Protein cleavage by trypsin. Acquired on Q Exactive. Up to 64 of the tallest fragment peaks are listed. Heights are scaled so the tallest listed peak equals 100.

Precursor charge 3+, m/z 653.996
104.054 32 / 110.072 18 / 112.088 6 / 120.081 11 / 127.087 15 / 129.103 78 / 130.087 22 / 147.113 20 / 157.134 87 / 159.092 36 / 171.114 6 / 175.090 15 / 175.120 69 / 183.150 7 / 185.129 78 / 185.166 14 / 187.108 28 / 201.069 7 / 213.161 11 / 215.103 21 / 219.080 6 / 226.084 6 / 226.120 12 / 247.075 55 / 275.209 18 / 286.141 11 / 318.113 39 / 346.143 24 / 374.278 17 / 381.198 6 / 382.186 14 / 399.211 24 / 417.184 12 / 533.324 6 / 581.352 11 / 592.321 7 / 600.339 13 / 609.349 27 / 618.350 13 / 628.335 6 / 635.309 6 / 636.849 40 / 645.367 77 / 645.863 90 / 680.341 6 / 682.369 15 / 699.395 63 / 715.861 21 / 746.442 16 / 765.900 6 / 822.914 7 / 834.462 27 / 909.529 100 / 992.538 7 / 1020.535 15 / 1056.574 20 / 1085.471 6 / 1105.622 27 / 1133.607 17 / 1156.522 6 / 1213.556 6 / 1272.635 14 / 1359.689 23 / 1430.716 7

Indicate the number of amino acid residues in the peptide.
17 residues long.

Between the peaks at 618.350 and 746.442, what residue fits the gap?
The residue mass of lysine (K) is 128.095, which matches the gap of 128.092.

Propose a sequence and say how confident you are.
IAMDVASSEFYKEDVKK - secure

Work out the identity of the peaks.
147.113  y1
275.209  y2
374.278  y3
618.350  y5
746.442  y6
1056.574  y8
1272.635  y10
1359.689  y11
680.341  y11++
1430.716  y12
715.861  y12++
822.914  y14++
185.129  b2
129.103  y1-H2O
130.087  y1-NH3
600.339  y5-H2O
157.134  a2
286.141  internal DVA
318.113  internal AMD
346.143  internal MDV
417.184  internal AMDV
104.054  imm M
120.081  imm F